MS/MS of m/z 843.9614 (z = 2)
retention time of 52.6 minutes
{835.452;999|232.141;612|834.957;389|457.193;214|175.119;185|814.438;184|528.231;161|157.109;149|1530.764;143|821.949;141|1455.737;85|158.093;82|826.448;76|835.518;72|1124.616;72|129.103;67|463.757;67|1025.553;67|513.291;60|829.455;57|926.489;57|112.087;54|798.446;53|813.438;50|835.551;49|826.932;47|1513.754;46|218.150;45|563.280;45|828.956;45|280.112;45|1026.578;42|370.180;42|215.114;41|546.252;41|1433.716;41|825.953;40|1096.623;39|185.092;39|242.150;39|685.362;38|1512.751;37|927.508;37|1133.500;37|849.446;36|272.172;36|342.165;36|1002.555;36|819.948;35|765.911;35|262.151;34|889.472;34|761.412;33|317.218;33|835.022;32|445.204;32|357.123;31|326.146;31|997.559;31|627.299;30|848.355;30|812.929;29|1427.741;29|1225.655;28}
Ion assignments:
| m/z | ion |
|---|---|
| 112.087 | immonium R-NH3 |
| 157.109 | y1-H2O |
| 158.093 | y1-NH3 |
| 175.119 | y1 |
| 185.092 | internal PS |
| 215.114 | y2-NH3 |
| 232.141 | y2 |
| 242.150 | internal IQ |
| 445.204 | y4-NH3 |
| 463.757 | b9²⁺ |
| 513.291 | b10²⁺ |
| 546.252 | y5-NH3 |
| 563.280 | y5 |
| 685.362 | b7 |
| 761.412 | y7 |
| 765.911 | y15²⁺ |
| 798.446 | b8 |
| 834.957 | precursor-H2O²⁺ |
| 835.452 | precursor-NH3²⁺ |
| 889.472 | y8 |
| 1002.555 | y9 |
First choice: RPSSGSLIQVVTTEGR
Probability correct: 0.99
Mods: none | Elemental formula: C70H123N23O25 | Explained intensity: 55% | Stretches of unproven order: P2-L7, T12-E14

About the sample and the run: The origin of the sample is Homo sapiens. Sample details: clinical group: histologically normal; time: adult; material: retina; extract: SDS-PAGE gel protein fractionation; method: gel fractionation, LTQ Orbitrap Elite; fraction: 19. Fragmentation method: HCD.